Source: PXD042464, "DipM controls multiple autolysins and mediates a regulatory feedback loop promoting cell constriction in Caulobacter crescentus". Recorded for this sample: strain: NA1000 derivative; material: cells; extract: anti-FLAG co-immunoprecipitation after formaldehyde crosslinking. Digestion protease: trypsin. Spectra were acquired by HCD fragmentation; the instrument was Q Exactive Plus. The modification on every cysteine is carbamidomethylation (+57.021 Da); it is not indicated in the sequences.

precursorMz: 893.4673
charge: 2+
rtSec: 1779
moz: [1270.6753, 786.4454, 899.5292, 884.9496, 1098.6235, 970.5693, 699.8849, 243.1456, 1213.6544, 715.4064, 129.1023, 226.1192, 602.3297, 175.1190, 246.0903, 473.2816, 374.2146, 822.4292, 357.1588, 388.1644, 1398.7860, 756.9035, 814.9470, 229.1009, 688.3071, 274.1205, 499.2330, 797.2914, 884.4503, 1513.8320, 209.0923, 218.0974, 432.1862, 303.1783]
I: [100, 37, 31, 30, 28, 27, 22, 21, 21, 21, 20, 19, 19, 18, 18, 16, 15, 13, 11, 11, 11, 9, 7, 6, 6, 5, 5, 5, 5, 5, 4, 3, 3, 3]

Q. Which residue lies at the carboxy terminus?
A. R (arginine).

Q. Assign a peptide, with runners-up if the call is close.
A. {"AAMNKGDQALALEVAQR": "near certain, 99%"}

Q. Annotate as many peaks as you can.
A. 1270.6753 [y12]; 786.4454 [y7]; 899.5292 [y8]; 884.9496 [parent-NH3(2+)]; 1098.6235 [y10]; 970.5693 [y9]; 699.8849 [y13(2+)]; 243.1456 [int(NK)]; 1213.6544 [y11]; 715.4064 [y6]; 602.3297 [y5]; 175.1190 [y1]; 246.0903 [int(MN)]; 473.2816 [y4]; 374.2146 [y3]; 822.4292 [y15(2+)]; 388.1644 [b4]; 756.9035 [y14(2+)]; 688.3071 [b7]; 274.1205 [b3]; 499.2330 [b5-NH3]; 218.0974 [int(MN-CO)]; 303.1783 [y2]

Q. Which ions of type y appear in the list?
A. y1, y2, y3, y4, y5, y6, y7, y8, y9, y10, y11, y12, y13, y14 and y15.